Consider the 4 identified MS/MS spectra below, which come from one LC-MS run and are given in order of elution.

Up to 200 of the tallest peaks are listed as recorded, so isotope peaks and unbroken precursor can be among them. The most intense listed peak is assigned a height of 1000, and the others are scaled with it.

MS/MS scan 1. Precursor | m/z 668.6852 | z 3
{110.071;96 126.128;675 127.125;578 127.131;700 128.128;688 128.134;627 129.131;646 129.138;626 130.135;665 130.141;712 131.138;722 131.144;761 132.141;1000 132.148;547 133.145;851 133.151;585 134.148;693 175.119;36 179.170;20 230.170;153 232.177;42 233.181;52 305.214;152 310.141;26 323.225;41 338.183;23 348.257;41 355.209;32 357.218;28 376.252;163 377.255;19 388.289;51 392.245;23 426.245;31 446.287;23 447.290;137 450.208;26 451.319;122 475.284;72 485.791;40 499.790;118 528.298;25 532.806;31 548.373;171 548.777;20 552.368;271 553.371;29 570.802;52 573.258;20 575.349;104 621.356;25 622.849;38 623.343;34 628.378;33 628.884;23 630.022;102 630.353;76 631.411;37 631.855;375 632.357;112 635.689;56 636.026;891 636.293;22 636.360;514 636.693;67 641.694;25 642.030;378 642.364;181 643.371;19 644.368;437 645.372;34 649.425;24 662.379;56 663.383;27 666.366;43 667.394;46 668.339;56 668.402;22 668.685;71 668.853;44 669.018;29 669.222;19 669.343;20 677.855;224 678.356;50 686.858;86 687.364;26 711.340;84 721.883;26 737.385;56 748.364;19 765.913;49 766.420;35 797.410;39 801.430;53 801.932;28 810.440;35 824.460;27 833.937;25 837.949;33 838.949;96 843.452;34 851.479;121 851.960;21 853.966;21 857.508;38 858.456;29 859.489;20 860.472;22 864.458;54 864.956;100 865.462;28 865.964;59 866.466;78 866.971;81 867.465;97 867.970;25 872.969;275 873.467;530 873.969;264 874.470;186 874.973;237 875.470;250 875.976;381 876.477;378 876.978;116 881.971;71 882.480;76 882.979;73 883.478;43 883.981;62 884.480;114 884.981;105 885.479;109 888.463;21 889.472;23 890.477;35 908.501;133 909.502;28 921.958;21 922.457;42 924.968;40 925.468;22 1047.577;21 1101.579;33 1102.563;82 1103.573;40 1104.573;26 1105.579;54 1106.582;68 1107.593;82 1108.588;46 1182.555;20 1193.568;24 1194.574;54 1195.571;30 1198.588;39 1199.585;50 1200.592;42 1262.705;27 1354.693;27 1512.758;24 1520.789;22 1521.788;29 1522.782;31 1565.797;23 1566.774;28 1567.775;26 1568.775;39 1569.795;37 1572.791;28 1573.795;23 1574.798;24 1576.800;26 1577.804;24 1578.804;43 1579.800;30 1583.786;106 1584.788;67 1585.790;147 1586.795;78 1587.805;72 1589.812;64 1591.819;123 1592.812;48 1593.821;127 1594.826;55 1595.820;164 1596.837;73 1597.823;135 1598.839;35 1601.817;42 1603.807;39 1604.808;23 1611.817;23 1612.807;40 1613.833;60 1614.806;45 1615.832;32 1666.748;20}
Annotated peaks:
- 126.13: tag reporter
- 127.13: tag reporter
- 127.13: tag reporter
- 128.13: tag reporter
- 128.13: tag reporter
- 129.13: tag reporter
- 129.14: tag reporter
- 130.14: tag reporter
- 130.14: tag reporter
- 131.14: tag reporter
- 131.14: tag reporter
- 132.14: tag reporter
- 132.15: tag reporter
- 133.15: tag reporter
- 133.15: tag reporter
- 134.15: tag reporter
- 305.21: whole tag
- 348.26: a(1)
- 355.21: internal PTR
- 376.25: b(1)
- 377.26: b(1) iso1
- 426.25: y(5)++
- 447.29: b(2)
- 451.32: y(1)
- 499.79: b(7)-H3PO4++
- 528.30: b(8)-H3PO4++
- 532.81: y(7)++
- 548.78: b(7)++
- 552.37: y(2)
- 553.37: y(2) iso1
- 575.35: b(3)
- 622.85: y(9)-H2O++
- 623.34: y(9)-NH3++
- 631.86: y(9)++
- 632.36: y(9)++ iso1
- 636.03: precursor-H3PO4+++
- 636.36: precursor-H3PO4+++ iso1
- 636.69: precursor-H3PO4+++ iso2
- 644.37: b(4)-H3PO4
- 645.37: b(4)-H3PO4 iso1
- 666.37: y(10)-H3PO4++
- 668.69: precursor+++
- 669.02: precursor+++ iso1
- 677.86: b(11)-H3PO4++
- 678.36: b(11)-H3PO4++ iso1
- 765.91: y(12)-H3PO4++
- 766.42: y(12)-H3PO4++ iso1
- 851.48: y(5)
- 908.50: y(6)
- 909.50: y(6) iso1
- 1047.58: y(7)-NH3
- 1262.71: y(9)
- 1354.69: b(11)-H3PO4
Suggested sequence: (+304.21)-AAQS(+79.97)PTRGPSDTK(+304.21)
Estimated probability: 98%
PTMs: a TMTpro tag on the N-terminus, phosphorylation on S4 and a TMTpro tag on K13
Bonds covered: 9 of 12
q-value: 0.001
Protein: Smoothelin (SMTN, P53814)
Taxon: Homo sapiens
Precursor neutral mass: 2003.034 Da

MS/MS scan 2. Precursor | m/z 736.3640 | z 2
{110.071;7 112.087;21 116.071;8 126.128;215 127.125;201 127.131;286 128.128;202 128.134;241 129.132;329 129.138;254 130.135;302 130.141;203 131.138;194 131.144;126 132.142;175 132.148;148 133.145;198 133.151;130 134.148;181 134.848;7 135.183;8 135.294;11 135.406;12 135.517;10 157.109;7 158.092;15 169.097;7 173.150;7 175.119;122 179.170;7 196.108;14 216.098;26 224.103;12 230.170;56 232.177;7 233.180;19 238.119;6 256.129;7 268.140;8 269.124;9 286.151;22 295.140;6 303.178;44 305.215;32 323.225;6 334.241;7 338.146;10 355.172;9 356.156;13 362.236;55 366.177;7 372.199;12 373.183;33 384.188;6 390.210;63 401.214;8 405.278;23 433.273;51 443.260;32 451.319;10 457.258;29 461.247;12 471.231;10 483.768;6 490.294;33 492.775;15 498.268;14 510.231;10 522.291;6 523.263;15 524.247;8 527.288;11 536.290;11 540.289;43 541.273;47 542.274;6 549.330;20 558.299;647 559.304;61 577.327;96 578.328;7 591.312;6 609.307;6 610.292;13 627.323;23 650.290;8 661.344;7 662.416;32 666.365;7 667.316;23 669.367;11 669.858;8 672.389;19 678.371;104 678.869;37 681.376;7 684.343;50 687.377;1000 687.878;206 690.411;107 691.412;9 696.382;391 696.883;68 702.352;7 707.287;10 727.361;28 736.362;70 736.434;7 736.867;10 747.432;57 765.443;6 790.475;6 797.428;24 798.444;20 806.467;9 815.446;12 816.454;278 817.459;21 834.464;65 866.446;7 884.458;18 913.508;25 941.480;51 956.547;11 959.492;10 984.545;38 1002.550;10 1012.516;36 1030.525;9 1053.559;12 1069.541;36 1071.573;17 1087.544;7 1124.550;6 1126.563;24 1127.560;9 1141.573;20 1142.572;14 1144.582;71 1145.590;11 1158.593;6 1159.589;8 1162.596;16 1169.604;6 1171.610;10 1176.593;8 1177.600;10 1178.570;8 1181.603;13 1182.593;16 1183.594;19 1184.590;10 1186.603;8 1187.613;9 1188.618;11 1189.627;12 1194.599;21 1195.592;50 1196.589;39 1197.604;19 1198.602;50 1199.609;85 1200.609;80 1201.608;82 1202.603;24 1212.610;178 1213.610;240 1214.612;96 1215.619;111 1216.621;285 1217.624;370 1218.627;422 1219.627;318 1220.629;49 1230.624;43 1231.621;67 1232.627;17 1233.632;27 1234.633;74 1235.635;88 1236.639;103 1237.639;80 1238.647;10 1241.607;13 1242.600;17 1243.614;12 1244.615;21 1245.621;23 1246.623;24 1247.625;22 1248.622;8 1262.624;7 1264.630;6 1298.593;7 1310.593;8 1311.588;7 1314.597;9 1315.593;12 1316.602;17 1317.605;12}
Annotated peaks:
- 112.09: imm(R-NH3)
- 126.13: tag reporter
- 127.13: tag reporter
- 127.13: tag reporter
- 128.13: tag reporter
- 128.13: tag reporter
- 129.13: tag reporter
- 129.14: tag reporter
- 130.14: tag reporter
- 130.14: tag reporter
- 131.14: tag reporter
- 131.14: tag reporter
- 132.14: tag reporter
- 132.15: tag reporter
- 133.15: tag reporter
- 133.15: tag reporter
- 134.15: tag reporter
- 157.11: y(1)-H2O
- 158.09: y(1)-NH3
- 169.10: internal PA
- 175.12: y(1)
- 216.10: internal SQ
- 238.12: internal PAS-H2O
- 256.13: internal PAS
- 286.15: y(2)-NH3
- 303.18: y(2)
- 305.22: whole tag
- 334.24: a(1)
- 362.24: b(1)
- 372.20: y(3)-H2O
- 373.18: y(3)-NH3
- 384.19: internal PASQ
- 390.21: y(3)
- 405.28: a(2)
- 433.27: b(2)
- 461.25: y(4)
- 490.29: b(3)
- 540.29: y(5)-H2O
- 541.27: y(5)-NH3
- 542.27: y(5)-NH3 iso1
- 549.33: a(4)
- 558.30: y(5)
- 559.30: y(5) iso1
- 577.33: b(4)
- 578.33: b(4) iso1
- 627.32: y(6)-H3PO4
- 662.42: a(5)
- 684.34: y(7)-H3PO4
- 687.38: precursor-H3PO4++
- 687.88: precursor-H3PO4++ iso1
- 690.41: b(5)
- 691.41: b(5) iso1
- 707.29: y(6)-H2O
- 727.36: precursor-H2O++
- 736.36: precursor++
- 736.87: precursor++ iso1
- 747.43: b(6)
- 797.43: y(8)-H3PO4
- 816.45: b(7)-H3PO4
- 817.46: b(7)-H3PO4 iso1
- 884.46: y(9)-H3PO4
- 913.51: b(8)-H3PO4
- 941.48: y(10)-H3PO4
- 984.55: b(9)-H3PO4
- 1012.52: y(11)-H3PO4
- 1071.57: b(10)-H3PO4
Suggested sequence: (+304.21)-GAGSLGS(+79.97)PASQR
Estimated probability: 99%
PTMs: a TMTpro tag on the N-terminus and phosphorylation on S7
Bonds covered: 11 of 11
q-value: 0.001
Protein: LIM domain kinase 1 (LIMK1, P53667)
Taxon: Homo sapiens
Precursor neutral mass: 1470.713 Da

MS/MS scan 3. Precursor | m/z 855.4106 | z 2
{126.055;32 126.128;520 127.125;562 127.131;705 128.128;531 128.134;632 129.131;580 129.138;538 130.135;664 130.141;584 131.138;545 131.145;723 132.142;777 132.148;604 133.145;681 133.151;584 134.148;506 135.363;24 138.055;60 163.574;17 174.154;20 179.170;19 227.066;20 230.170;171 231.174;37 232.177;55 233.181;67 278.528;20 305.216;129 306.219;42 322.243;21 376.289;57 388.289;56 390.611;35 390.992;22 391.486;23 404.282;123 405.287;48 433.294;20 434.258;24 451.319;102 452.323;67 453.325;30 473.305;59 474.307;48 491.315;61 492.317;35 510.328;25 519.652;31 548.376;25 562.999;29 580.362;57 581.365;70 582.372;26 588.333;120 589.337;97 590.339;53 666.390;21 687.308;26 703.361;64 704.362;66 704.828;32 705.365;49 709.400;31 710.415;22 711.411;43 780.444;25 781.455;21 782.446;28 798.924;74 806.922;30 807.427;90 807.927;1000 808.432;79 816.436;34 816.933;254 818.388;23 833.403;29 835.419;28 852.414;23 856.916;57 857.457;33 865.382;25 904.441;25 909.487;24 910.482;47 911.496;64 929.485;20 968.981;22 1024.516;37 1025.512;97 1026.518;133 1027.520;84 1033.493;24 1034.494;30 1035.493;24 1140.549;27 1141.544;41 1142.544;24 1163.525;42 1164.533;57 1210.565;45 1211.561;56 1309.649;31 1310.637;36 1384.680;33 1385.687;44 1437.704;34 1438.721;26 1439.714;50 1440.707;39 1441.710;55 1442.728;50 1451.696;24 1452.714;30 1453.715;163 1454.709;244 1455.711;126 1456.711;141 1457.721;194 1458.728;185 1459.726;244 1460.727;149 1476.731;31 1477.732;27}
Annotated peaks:
- 126.13: tag reporter
- 127.13: tag reporter
- 127.13: tag reporter
- 128.13: tag reporter
- 128.13: tag reporter
- 129.13: tag reporter
- 129.14: tag reporter
- 130.14: tag reporter
- 130.14: tag reporter
- 131.14: tag reporter
- 131.15: tag reporter
- 132.14: tag reporter
- 132.15: tag reporter
- 133.15: tag reporter
- 133.15: tag reporter
- 134.15: tag reporter
- 305.22: whole tag
- 306.22: whole tag iso1
- 376.29: a(1)
- 404.28: b(1)
- 405.29: b(1) iso1
- 451.32: y(1)
- 473.31: b(2)-H3PO4
- 580.36: y(2)
- 588.33: b(3)-H3PO4
- 703.36: b(4)-H3PO4
- 709.40: y(3)
- 780.44: y(4)
- 781.46: y(4) iso1
- 909.49: y(5)
- 1024.52: y(6)
Suggested sequence: (+304.21)-VS(+79.97)DDEAEEK(+304.21)
Estimated probability: 90%
PTMs: a TMTpro tag on the N-terminus, phosphorylation on S2 and a TMTpro tag on K9
Bonds covered: 7 of 8
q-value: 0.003
Protein: Heat shock protein HSP 90-alpha (HSP90AA1, P07900)
Taxon: Homo sapiens
Precursor neutral mass: 1708.807 Da

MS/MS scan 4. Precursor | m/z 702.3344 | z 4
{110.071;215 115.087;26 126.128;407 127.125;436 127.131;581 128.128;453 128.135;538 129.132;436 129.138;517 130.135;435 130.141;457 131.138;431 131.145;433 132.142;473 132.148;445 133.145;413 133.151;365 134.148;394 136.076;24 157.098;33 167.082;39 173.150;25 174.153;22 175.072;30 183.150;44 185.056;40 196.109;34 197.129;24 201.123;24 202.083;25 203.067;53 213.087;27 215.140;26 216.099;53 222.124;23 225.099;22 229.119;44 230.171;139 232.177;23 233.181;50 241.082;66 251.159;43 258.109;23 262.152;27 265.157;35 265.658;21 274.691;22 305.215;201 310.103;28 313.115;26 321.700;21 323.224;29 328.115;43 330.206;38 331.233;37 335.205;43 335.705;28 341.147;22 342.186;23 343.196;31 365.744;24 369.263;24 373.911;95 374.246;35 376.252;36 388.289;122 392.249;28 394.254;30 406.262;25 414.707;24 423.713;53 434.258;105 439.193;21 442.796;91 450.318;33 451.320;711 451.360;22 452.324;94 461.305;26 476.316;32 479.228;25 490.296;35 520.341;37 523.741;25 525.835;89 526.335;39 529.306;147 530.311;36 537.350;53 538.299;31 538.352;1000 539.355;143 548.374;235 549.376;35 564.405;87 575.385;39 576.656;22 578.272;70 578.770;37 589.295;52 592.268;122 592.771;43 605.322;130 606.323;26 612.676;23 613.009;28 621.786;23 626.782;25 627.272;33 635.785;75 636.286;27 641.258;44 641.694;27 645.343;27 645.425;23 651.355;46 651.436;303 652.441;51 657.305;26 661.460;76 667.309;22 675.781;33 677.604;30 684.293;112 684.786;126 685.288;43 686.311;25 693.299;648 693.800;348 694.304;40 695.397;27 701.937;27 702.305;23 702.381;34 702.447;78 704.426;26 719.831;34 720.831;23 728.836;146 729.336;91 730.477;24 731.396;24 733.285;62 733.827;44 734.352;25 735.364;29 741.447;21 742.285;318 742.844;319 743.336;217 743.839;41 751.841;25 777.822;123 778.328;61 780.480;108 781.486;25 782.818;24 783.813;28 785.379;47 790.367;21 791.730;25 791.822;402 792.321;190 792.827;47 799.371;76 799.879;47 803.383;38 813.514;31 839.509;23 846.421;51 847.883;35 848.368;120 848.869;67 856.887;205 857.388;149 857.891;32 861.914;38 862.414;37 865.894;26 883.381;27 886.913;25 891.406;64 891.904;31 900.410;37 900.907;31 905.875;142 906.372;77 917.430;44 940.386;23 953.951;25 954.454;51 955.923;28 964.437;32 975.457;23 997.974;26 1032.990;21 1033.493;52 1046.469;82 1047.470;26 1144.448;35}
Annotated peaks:
- 110.07: imm(H)
- 126.13: tag reporter
- 127.13: tag reporter
- 127.13: tag reporter
- 128.13: tag reporter
- 128.14: tag reporter
- 129.13: tag reporter
- 129.14: tag reporter
- 130.14: tag reporter
- 130.14: tag reporter
- 131.14: tag reporter
- 131.15: tag reporter
- 132.14: tag reporter
- 132.15: tag reporter
- 133.15: tag reporter
- 133.15: tag reporter
- 134.15: tag reporter
- 175.07: internal SD-CO
- 185.06: internal SD-H2O
- 201.12: internal LS
- 203.07: internal SD
- 216.10: internal SQ
- 225.10: internal HS
- 229.12: internal ID
- 258.11: internal QE
- 305.22: whole tag
- 376.25: b(1)
- 439.19: internal HSDV
- 451.32: y(1)
- 452.32: y(1) iso1
- 490.30: b(2)
- 520.34: y(2)-H2O
- 538.35: y(2)
- 539.36: y(2) iso1
- 592.27: b(8)-H3PO4++
- 592.77: b(8)-H3PO4++ iso1
- 605.32: b(3)
- 606.32: b(3) iso1
- 635.79: b(9)-H3PO4++
- 636.29: b(9)-H3PO4++ iso1
- 641.26: b(8)++
- 651.44: y(3)
- 652.44: y(3) iso1
- 693.30: b(10)-H3PO4++
- 693.80: b(10)-H3PO4++ iso1
- 694.30: b(10)-H3PO4++ iso2
- 733.29: b(10)-H2O++
- 742.29: b(10)++
- 780.48: y(4)
- 781.49: y(4) iso1
- 782.82: b(11)-H2O++
- 791.82: b(11)++
- 792.32: b(11)++ iso1
- 792.83: b(11)++ iso2
- 799.37: b(12)-H3PO4++
- 799.88: b(12)-H3PO4++ iso1
- 803.38: b(5)-H3PO4
- 848.37: b(12)++
- 848.87: b(12)++ iso1
- 856.89: b(13)-H3PO4++
- 857.39: b(13)-H3PO4++ iso1
- 857.89: b(13)-H3PO4++ iso2
- 900.41: b(14)-H3PO4++
- 900.91: b(14)-H3PO4++ iso1
- 905.88: b(13)++
- 906.37: b(13)++ iso1
- 917.43: b(6)-H3PO4
- 940.39: b(14)-H2O++
- 964.44: b(15)-H3PO4++
- 1046.47: b(7)-H3PO4
- 1047.47: b(7)-H3PO4 iso1
- 1144.45: b(7)
Suggested sequence: (+304.21)-ANDES(+79.97)NEHSDVIDSQELSK(+304.21) via the M+1 peak
Estimated probability: 99%
PTMs: a TMTpro tag on the N-terminus, phosphorylation on S5 and a TMTpro tag on K19
Bonds covered: 13 of 18
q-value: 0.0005
Protein: Osteopontin (SPP1, P10451)
Taxon: Homo sapiens
Precursor neutral mass: 2805.308 Da (M+1 peak)

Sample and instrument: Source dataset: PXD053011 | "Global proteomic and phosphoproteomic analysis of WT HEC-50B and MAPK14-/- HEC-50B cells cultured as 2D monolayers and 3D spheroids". Source organism: Homo sapiens. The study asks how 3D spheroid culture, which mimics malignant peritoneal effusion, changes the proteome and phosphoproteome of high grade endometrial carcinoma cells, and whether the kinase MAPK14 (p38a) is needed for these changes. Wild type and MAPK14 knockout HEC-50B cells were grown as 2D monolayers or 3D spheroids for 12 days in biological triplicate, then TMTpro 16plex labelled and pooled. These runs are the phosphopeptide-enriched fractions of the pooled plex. Sample details: strain: HEC-50B; material: cells; time: 12 days culture; extract: phosphopeptides (Fe-NTA enrichment); mixed conditions: wild type and MAPK14 knockout, 2D monolayer and 3D spheroid; fraction: 3. Digestion of the proteins employed trypsin. Spectra were recorded on Orbitrap Exploris 480 using HCD fragmentation.